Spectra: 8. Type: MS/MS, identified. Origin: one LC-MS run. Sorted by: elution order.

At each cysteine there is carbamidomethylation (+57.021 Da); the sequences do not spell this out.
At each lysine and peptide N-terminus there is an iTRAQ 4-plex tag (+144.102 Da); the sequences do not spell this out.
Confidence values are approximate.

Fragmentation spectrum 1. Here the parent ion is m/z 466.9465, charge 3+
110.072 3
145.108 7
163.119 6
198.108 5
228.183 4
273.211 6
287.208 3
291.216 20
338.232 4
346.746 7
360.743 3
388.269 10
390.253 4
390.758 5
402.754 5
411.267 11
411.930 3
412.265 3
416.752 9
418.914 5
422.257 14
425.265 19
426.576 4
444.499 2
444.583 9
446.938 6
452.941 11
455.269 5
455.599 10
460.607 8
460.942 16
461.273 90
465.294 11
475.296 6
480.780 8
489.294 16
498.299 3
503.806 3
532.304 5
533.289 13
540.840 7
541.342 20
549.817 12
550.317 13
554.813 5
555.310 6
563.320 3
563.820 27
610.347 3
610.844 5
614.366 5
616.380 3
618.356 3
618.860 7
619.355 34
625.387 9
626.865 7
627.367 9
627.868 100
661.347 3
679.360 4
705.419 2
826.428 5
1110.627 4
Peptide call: RKFEQMK (confident, 99%)
Interpreted peaks:
110.072 3 unassigned
145.108 7 tag ion
163.119 6 unassigned
198.108 5 unassigned
228.183 4 unassigned
273.211 6 unassigned
287.208 3 b_2^2
291.216 20 y_1
338.232 4 unassigned
346.746 7 unassigned
360.743 3 b_3^2
388.269 10 unassigned
390.253 4 unassigned
390.758 5 unassigned
402.754 5 unassigned
411.267 11 unassigned
411.930 3 unassigned
412.265 3 unassigned
416.752 9 b_4-NH3^2
418.914 5 unassigned
422.257 14 y_2
425.265 19 b_4^2
426.576 4 unassigned
444.499 2 unassigned
444.583 9 unassigned
446.938 6 unassigned
452.941 11 unassigned
455.269 5 unassigned
455.599 10 unassigned
460.607 8 unassigned
460.942 16 parent-H2O^3
461.273 90 parent-NH3^3
465.294 11 unassigned
475.296 6 unassigned
480.780 8 b_5-NH3^2
489.294 16 b_5^2
498.299 3 unassigned
503.806 3 unassigned
532.304 5 y_3-H2O
533.289 13 y_3-NH3
540.840 7 unassigned
541.342 20 unassigned
549.817 12 y_6^2
550.317 13 y_3
554.813 5 b_6^2
555.310 6 b_6^2 M+1
563.320 3 unassigned
563.820 27 unassigned
610.347 3 unassigned
610.844 5 unassigned
614.366 5 unassigned
616.380 3 unassigned
618.356 3 unassigned
618.860 7 unassigned
619.355 34 unassigned
625.387 9 unassigned
626.865 7 unassigned
627.367 9 unassigned
627.868 100 unassigned
661.347 3 y_4-H2O
679.360 4 y_4
705.419 2 unassigned
826.428 5 y_5
1110.627 4 unassigned

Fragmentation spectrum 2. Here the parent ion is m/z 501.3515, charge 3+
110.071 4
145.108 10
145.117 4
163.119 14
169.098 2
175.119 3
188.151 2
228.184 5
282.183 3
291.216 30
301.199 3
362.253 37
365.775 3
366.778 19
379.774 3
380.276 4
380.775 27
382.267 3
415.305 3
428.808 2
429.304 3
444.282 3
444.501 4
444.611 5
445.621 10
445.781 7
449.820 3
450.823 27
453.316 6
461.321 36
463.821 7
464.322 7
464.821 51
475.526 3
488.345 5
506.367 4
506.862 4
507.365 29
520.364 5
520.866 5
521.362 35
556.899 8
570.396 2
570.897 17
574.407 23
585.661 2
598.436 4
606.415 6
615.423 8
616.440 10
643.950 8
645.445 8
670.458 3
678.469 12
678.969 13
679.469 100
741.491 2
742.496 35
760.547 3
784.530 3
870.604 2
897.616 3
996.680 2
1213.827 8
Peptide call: AKKPALVAK (fairly confident, 90%)
Interpreted peaks:
110.071 4 unassigned
145.108 10 unassigned
145.117 4 unassigned
163.119 14 unassigned
169.098 2 internal-PA
175.119 3 unassigned
188.151 2 a_1
228.184 5 unassigned
282.183 3 internal-PAL
291.216 30 y_1
301.199 3 unassigned
362.253 37 y_2
365.775 3 unassigned
366.778 19 unassigned
379.774 3 unassigned
380.276 4 unassigned
380.775 27 b_3^2
382.267 3 unassigned
415.305 3 unassigned
428.808 2 unassigned
429.304 3 b_4^2
444.282 3 unassigned
444.501 4 unassigned
444.611 5 unassigned
445.621 10 unassigned
445.781 7 unassigned
449.820 3 unassigned
450.823 27 unassigned
453.316 6 unassigned
461.321 36 y_3
463.821 7 unassigned
464.322 7 unassigned
464.821 51 b_5^2
475.526 3 unassigned
488.345 5 b_2
506.367 4 unassigned
506.862 4 unassigned
507.365 29 unassigned
520.364 5 unassigned
520.866 5 unassigned
521.362 35 b_6^2
556.899 8 unassigned
570.396 2 unassigned
570.897 17 b_7^2
574.407 23 y_4
585.661 2 unassigned
598.436 4 unassigned
606.415 6 b_8^2
615.423 8 unassigned
616.440 10 unassigned
643.950 8 y_8^2
645.445 8 y_5
670.458 3 unassigned
678.469 12 unassigned
678.969 13 unassigned
679.469 100 unassigned
741.491 2 unassigned
742.496 35 y_6
760.547 3 b_3
784.530 3 unassigned
870.604 2 unassigned
897.616 3 unassigned
996.680 2 unassigned
1213.827 8 unassigned

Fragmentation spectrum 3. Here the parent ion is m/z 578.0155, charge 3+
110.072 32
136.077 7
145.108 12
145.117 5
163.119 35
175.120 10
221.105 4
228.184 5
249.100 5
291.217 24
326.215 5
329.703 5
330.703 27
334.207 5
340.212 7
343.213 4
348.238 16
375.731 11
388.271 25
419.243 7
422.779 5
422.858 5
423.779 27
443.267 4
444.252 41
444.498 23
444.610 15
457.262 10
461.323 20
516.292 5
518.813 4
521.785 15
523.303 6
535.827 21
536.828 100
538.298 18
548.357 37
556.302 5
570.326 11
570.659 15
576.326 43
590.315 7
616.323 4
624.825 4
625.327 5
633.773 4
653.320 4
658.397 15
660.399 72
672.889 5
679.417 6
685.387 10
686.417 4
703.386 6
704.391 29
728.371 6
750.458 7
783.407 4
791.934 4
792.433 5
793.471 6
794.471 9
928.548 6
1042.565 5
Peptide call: KQDPEWKPK (fairly confident, 85%)
Interpreted peaks:
110.072 32 unassigned
136.077 7 unassigned
145.108 12 unassigned
145.117 5 unassigned
163.119 35 unassigned
175.120 10 unassigned
221.105 4 unassigned
228.184 5 unassigned
249.100 5 unassigned
291.217 24 y_1
326.215 5 unassigned
329.703 5 unassigned
330.703 27 b_3^2
334.207 5 unassigned
340.212 7 unassigned
343.213 4 unassigned
348.238 16 unassigned
375.731 11 unassigned
388.271 25 y_2
419.243 7 unassigned
422.779 5 unassigned
422.858 5 unassigned
423.779 27 y_4^2
443.267 4 unassigned
444.252 41 unassigned
444.498 23 unassigned
444.610 15 unassigned
457.262 10 unassigned
461.323 20 unassigned
516.292 5 unassigned
518.813 4 unassigned
521.785 15 unassigned
523.303 6 unassigned
535.827 21 unassigned
536.828 100 y_6^2
538.298 18 unassigned
548.357 37 unassigned
556.302 5 unassigned
570.326 11 unassigned
570.659 15 unassigned
576.326 43 unassigned
590.315 7 unassigned
616.323 4 unassigned
624.825 4 unassigned
625.327 5 unassigned
633.773 4 unassigned
653.320 4 unassigned
658.397 15 unassigned
660.399 72 b_3
672.889 5 b_7^2
679.417 6 unassigned
685.387 10 internal-PEWK
686.417 4 unassigned
703.386 6 unassigned
704.391 29 unassigned
728.371 6 unassigned
750.458 7 unassigned
783.407 4 unassigned
791.934 4 unassigned
792.433 5 unassigned
793.471 6 unassigned
794.471 9 unassigned
928.548 6 unassigned
1042.565 5 unassigned

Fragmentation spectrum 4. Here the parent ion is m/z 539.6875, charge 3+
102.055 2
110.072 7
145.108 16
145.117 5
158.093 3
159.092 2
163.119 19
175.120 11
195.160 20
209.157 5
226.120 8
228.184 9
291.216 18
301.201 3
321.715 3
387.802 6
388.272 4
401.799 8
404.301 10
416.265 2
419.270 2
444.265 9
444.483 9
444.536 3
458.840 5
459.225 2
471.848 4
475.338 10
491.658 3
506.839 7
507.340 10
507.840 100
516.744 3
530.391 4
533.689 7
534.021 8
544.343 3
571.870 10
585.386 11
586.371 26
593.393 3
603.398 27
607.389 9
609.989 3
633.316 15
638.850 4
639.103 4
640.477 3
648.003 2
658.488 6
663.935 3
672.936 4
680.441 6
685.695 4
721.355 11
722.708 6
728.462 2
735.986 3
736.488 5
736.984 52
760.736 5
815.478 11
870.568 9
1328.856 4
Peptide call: LKKPDQAIK (confident, 99%)
Interpreted peaks:
102.055 2 unassigned
110.072 7 unassigned
145.108 16 unassigned
145.117 5 unassigned
158.093 3 unassigned
159.092 2 unassigned
163.119 19 unassigned
175.120 11 unassigned
195.160 20 unassigned
209.157 5 unassigned
226.120 8 unassigned
228.184 9 unassigned
291.216 18 y_1
301.201 3 unassigned
321.715 3 unassigned
387.802 6 unassigned
388.272 4 unassigned
401.799 8 b_3^2
404.301 10 y_2
416.265 2 unassigned
419.270 2 unassigned
444.265 9 unassigned
444.483 9 unassigned
444.536 3 unassigned
458.840 5 unassigned
459.225 2 unassigned
471.848 4 unassigned
475.338 10 y_3
491.658 3 unassigned
506.839 7 unassigned
507.340 10 unassigned
507.840 100 b_5^2
516.744 3 unassigned
530.391 4 b_2
533.689 7 parent-H2O^3
534.021 8 parent-NH3^3
544.343 3 y_7^2
571.870 10 b_6^2
585.386 11 y_4-H2O
586.371 26 y_4-NH3
593.393 3 unassigned
603.398 27 y_4
607.389 9 b_7^2
609.989 3 unassigned
633.316 15 unassigned
638.850 4 unassigned
639.103 4 unassigned
640.477 3 unassigned
648.003 2 unassigned
658.488 6 unassigned
663.935 3 b_8^2
672.936 4 unassigned
680.441 6 y_8^2
685.695 4 unassigned
721.355 11 unassigned
722.708 6 unassigned
728.462 2 unassigned
735.986 3 unassigned
736.488 5 unassigned
736.984 52 unassigned
760.736 5 unassigned
815.478 11 y_6
870.568 9 unassigned
1328.856 4 unassigned

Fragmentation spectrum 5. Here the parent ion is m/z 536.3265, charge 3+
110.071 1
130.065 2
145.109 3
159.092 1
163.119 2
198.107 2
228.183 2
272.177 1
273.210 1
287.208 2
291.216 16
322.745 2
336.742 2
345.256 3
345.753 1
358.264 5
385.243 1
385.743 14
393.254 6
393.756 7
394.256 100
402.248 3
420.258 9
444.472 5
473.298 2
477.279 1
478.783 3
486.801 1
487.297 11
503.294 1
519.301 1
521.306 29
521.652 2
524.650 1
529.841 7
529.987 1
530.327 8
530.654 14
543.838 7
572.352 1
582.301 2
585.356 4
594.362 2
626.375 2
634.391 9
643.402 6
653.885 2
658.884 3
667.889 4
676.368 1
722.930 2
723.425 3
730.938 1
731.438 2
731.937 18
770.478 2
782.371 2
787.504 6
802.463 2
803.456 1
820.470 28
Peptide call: RKVDWLTEK (confident, 99%)
Interpreted peaks:
110.071 1 unassigned
130.065 2 unassigned
145.109 3 tag ion
159.092 1 immonium W
163.119 2 unassigned
198.107 2 unassigned
228.183 2 unassigned
272.177 1 unassigned
273.210 1 unassigned
287.208 2 b_2^2
291.216 16 y_1
322.745 2 unassigned
336.742 2 b_3^2
345.256 3 unassigned
345.753 1 unassigned
358.264 5 unassigned
385.243 1 unassigned
385.743 14 b_4-NH3^2
393.254 6 unassigned
393.756 7 unassigned
394.256 100 b_4^2
402.248 3 y_2-H2O
420.258 9 y_2
444.472 5 unassigned
473.298 2 unassigned
477.279 1 unassigned
478.783 3 b_5-NH3^2
486.801 1 unassigned
487.297 11 b_5^2
503.294 1 y_3-H2O
519.301 1 unassigned
521.306 29 y_3
521.652 2 unassigned
524.650 1 unassigned
529.841 7 unassigned
529.987 1 unassigned
530.327 8 parent-H2O^3
530.654 14 parent-NH3^3
543.838 7 b_6^2
572.352 1 unassigned
582.301 2 unassigned
585.356 4 b_7-H2O^2
594.362 2 b_7^2
626.375 2 unassigned
634.391 9 y_4
643.402 6 unassigned
653.885 2 y_8^2
658.884 3 b_8^2
667.889 4 unassigned
676.368 1 unassigned
722.930 2 unassigned
723.425 3 unassigned
730.938 1 unassigned
731.438 2 unassigned
731.937 18 unassigned
770.478 2 b_4-NH3
782.371 2 unassigned
787.504 6 b_4
802.463 2 y_5-H2O
803.456 1 unassigned
820.470 28 y_5

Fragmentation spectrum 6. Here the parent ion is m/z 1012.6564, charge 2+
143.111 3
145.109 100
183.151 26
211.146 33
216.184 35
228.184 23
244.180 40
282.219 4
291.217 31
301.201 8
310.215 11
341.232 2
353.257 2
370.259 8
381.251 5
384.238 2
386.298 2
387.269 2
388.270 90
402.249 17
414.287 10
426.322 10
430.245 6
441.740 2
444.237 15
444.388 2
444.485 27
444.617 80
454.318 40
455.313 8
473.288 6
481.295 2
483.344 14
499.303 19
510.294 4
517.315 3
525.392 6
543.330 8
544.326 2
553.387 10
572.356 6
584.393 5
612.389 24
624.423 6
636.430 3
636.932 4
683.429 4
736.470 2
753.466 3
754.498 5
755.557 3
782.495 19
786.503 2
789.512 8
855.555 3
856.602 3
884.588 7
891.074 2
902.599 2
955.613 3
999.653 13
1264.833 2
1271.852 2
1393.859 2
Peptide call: VPLVAEKPLKEPK (confident, 99%)
Interpreted peaks:
143.111 3 unassigned
145.109 100 tag ion
183.151 26 unassigned
211.146 33 unassigned
216.184 35 a_1
228.184 23 unassigned
244.180 40 b_1
282.219 4 unassigned
291.217 31 y_1
301.201 8 unassigned
310.215 11 internal-PLV
341.232 2 b_2
353.257 2 unassigned
370.259 8 y_2-H2O
381.251 5 internal-PLVA
384.238 2 unassigned
386.298 2 unassigned
387.269 2 unassigned
388.270 90 y_2
402.249 17 unassigned
414.287 10 unassigned
426.322 10 a_3
430.245 6 unassigned
441.740 2 unassigned
444.237 15 unassigned
444.388 2 unassigned
444.485 27 unassigned
444.617 80 unassigned
454.318 40 b_3
455.313 8 unassigned
473.288 6 internal-AEK
481.295 2 unassigned
483.344 14 internal-KPL
499.303 19 y_3-H2O
510.294 4 internal-PLVAE
517.315 3 y_3
525.392 6 a_4
543.330 8 unassigned
544.326 2 unassigned
553.387 10 b_4
572.356 6 internal-VAEK
584.393 5 unassigned
612.389 24 internal-EKPL
624.423 6 b_5
636.430 3 y_7^2
636.932 4 y_7^2 M+1
683.429 4 unassigned
736.470 2 y_9^2
753.466 3 b_6
754.498 5 b_10^2
755.557 3 unassigned
782.495 19 internal-PLVAEK
786.503 2 unassigned
789.512 8 y_4
855.555 3 unassigned
856.602 3 unassigned
884.588 7 y_5-H2O
891.074 2 y_12^2
902.599 2 y_5
955.613 3 unassigned
999.653 13 y_6
1264.833 2 unassigned
1271.852 2 y_7
1393.859 2 unassigned

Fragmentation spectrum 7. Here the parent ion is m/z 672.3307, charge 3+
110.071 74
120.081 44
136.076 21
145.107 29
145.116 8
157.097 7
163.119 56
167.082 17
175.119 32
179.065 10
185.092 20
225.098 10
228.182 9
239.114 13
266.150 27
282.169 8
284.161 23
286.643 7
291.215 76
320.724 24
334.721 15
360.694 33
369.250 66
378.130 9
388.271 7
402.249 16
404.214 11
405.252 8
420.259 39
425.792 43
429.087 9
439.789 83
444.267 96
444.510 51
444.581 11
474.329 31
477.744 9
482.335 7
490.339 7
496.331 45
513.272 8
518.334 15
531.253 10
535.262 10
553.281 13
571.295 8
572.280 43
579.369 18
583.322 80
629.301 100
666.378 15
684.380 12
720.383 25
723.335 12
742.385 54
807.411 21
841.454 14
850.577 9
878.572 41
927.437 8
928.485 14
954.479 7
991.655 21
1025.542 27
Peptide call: HTTSIFDDFSHYEK (confident, 99%)
Interpreted peaks:
110.071 74 immonium H
120.081 44 immonium F
136.076 21 immonium Y
145.107 29 unassigned
145.116 8 unassigned
157.097 7 unassigned
163.119 56 unassigned
167.082 17 unassigned
175.119 32 unassigned
179.065 10 unassigned
185.092 20 unassigned
225.098 10 unassigned
228.182 9 unassigned
239.114 13 unassigned
266.150 27 unassigned
282.169 8 b_1
284.161 23 unassigned
286.643 7 unassigned
291.215 76 y_1
320.724 24 unassigned
334.721 15 unassigned
360.694 33 y_4^2
369.250 66 unassigned
378.130 9 internal-FDD
388.271 7 unassigned
402.249 16 y_2-H2O
404.214 11 y_5^2
405.252 8 unassigned
420.259 39 y_2
425.792 43 unassigned
429.087 9 unassigned
439.789 83 unassigned
444.267 96 unassigned
444.510 51 unassigned
444.581 11 unassigned
474.329 31 unassigned
477.744 9 y_6^2
482.335 7 unassigned
490.339 7 unassigned
496.331 45 unassigned
513.272 8 unassigned
518.334 15 unassigned
531.253 10 b_8^2
535.262 10 y_7^2
553.281 13 b_4-H2O
571.295 8 b_4
572.280 43 unassigned
579.369 18 unassigned
583.322 80 y_3
629.301 100 unassigned
666.378 15 b_5-H2O
684.380 12 b_5
720.383 25 y_4
723.335 12 unassigned
742.385 54 unassigned
807.411 21 y_5
841.454 14 unassigned
850.577 9 unassigned
878.572 41 unassigned
927.437 8 unassigned
928.485 14 unassigned
954.479 7 y_6
991.655 21 unassigned
1025.542 27 unassigned

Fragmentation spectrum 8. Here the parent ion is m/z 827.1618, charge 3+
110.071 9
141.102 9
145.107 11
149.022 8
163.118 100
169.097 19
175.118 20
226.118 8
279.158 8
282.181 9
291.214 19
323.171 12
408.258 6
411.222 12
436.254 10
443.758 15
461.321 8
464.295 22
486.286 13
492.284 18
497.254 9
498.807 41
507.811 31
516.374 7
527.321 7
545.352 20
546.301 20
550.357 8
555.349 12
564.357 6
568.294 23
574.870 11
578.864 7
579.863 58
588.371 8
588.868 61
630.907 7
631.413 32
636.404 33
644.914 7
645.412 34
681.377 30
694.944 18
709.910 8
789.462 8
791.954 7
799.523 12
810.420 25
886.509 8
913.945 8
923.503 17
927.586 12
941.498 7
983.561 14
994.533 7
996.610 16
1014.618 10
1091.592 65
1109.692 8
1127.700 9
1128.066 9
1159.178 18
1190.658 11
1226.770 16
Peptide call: VKPTFSLPPQLPPPVNTSK (fairly confident, 90%)
Interpreted peaks:
110.071 9 unassigned
141.102 9 unassigned
145.107 11 unassigned
149.022 8 unassigned
163.118 100 unassigned
169.097 19 unassigned
175.118 20 unassigned
226.118 8 unassigned
279.158 8 unassigned
282.181 9 unassigned
291.214 19 y_1
323.171 12 unassigned
408.258 6 unassigned
411.222 12 unassigned
436.254 10 unassigned
443.758 15 y_7^2
461.321 8 unassigned
464.295 22 unassigned
486.286 13 unassigned
492.284 18 y_8^2
497.254 9 unassigned
498.807 41 unassigned
507.811 31 unassigned
516.374 7 b_2
527.321 7 unassigned
545.352 20 unassigned
546.301 20 unassigned
550.357 8 unassigned
555.349 12 unassigned
564.357 6 unassigned
568.294 23 unassigned
574.870 11 unassigned
578.864 7 unassigned
579.863 58 b_8^2
588.371 8 unassigned
588.868 61 unassigned
630.907 7 unassigned
631.413 32 unassigned
636.404 33 unassigned
644.914 7 unassigned
645.412 34 unassigned
681.377 30 unassigned
694.944 18 unassigned
709.910 8 y_12^2
789.462 8 y_6
791.954 7 unassigned
799.523 12 unassigned
810.420 25 unassigned
886.509 8 y_7
913.945 8 unassigned
923.503 17 unassigned
927.586 12 unassigned
941.498 7 unassigned
983.561 14 y_8
994.533 7 unassigned
996.610 16 unassigned
1014.618 10 unassigned
1091.592 65 unassigned
1109.692 8 unassigned
1127.700 9 unassigned
1128.066 9 unassigned
1159.178 18 unassigned
1190.658 11 unassigned
1226.770 16 unassigned

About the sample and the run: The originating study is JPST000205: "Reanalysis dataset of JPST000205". Taxonomy: Homo sapiens. Sample conditions: strain: HCT116; material: cells; health: colorectal cancer; itraq mix: metastatic clone (116, 117) vs non-metastatic parent clone (114, 115). Protein cleavage by trypsin. Data were collected on LTQ Orbitrap Velos.